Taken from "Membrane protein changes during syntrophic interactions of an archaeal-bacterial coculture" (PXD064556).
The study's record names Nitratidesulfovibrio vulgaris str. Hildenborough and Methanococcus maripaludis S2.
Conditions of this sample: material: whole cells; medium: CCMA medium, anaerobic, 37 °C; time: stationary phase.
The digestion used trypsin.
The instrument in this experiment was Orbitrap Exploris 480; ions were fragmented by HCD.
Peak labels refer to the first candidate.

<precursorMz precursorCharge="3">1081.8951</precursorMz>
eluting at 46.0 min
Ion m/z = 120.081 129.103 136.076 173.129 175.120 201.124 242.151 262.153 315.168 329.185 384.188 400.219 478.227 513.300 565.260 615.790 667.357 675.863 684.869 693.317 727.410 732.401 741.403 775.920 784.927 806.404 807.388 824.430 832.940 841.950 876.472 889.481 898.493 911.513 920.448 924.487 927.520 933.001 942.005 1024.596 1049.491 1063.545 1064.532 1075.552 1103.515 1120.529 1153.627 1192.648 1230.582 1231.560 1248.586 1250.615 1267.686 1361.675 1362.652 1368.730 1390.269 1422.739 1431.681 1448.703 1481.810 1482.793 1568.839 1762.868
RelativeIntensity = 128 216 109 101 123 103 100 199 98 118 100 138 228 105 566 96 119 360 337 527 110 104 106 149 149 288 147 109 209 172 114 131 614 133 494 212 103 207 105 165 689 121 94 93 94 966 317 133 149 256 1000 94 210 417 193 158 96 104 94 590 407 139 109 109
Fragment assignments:
y1 175.120
y2 262.153
y4 478.227
y5 565.260
y6 693.317
y7 806.404
y8 920.448
y9 1049.491
y10 1120.529
y11 1248.586
y12 1361.675
y13 1448.703
y16 1762.868
y25++ 1422.739
b4 329.185
b5 400.219
b6 513.300
b9 911.513
b10 1024.596
b11 1153.627
b12 1267.686
b13 1368.730
b13++ 684.869
b14 1481.810
b14++ 741.403
b15 1568.839
b15++ 784.927
b16++ 841.950
b17++ 898.493
b18++ 942.005
y10-NH3 1103.515
y11-H2O 1230.582
y11-NH3 1231.560
y11-H2O++ 615.790
y13-NH3 1431.681
b13-H2O++ 675.863
b14-H2O++ 732.401
b15-H2O++ 775.920
b16-H2O++ 832.940
b17-H2O++ 889.481
b18-H2O++ 933.001
internal-SL-CO 173.129
internal-SL 201.124
internal-LQ 242.151
internal-ISN 315.168
Candidates:
* ASLGALQNRLENTISNLSIQAENLQSSESR - very strong, 99%
PTMs: none; Theoretical neutral mass: 3242.6491 Da; Share of listed intensity explained: 83%; Taxon: Nitratidesulfovibrio vulgaris; Residues the ladder does not order: A1-G4, Q7-R9, S27-E28